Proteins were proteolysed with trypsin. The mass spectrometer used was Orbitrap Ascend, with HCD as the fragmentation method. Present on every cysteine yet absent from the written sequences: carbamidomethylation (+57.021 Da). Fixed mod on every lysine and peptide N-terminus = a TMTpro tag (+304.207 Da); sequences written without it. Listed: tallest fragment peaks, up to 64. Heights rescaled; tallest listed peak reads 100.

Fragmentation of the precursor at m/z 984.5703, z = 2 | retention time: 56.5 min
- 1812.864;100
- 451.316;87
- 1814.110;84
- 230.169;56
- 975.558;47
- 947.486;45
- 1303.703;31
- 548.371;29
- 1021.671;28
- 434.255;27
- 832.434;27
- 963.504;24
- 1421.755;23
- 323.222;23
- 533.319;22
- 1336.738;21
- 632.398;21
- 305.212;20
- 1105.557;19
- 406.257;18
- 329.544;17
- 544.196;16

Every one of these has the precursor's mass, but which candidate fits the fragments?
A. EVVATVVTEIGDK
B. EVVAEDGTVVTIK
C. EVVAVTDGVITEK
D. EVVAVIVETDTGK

B (EVVAEDGTVVTIK). How many b and y ions match? 5 for A, 9 for B, 5 for C and 5 for D.

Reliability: confident
Interpreted peaks: 451.316 -> y1, 1021.671 -> y7, 1336.738 -> y10, 434.255 -> b1, 533.319 -> b2, 632.398 -> b3, 947.486 -> b6, 1105.557 -> b8, 1303.703 -> b10, 406.257 -> a1, 975.558 -> precursor-H2O²⁺, 305.212 -> cleaved tag